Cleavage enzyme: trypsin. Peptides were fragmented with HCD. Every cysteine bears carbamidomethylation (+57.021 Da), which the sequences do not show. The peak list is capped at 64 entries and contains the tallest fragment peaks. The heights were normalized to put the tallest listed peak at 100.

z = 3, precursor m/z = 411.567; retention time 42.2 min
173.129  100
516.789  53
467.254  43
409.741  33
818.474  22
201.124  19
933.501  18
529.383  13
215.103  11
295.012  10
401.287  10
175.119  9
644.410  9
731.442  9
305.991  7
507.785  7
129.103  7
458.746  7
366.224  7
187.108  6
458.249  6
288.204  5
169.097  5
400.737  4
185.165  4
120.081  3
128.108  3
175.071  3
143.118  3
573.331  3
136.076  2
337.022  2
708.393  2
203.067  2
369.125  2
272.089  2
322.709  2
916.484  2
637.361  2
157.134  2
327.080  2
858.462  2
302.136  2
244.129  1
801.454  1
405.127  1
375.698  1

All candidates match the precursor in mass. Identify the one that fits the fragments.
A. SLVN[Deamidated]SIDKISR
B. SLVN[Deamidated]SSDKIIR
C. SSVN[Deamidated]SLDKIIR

SLVN[Deamidated]SSDKIIR, option B.

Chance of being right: 0.99
Peak identities: y1 175.119; y2 288.204; y3 401.287; y4 529.383; y5 644.410; y5^2 322.709; y6 731.442; y6^2 366.224; y7 818.474; y7^2 409.741; y8 933.501; y8^2 467.254; y9^2 516.789; y10^2 573.331; b2 201.124; y7-NH3 801.454; y7-H2O^2 400.737; y8-H2O^2 458.249; y8-NH3^2 458.746; y9-H2O^2 507.785; a2 173.129; int. SS 175.071; int. VN[Deamidated]-CO 187.108; int. N[Deamidated]S 203.067; int. VN[Deamidated] 215.103; int. DK 244.129; int. VN[Deamidated]S 302.136; int. N[Deamidated]SSD 405.127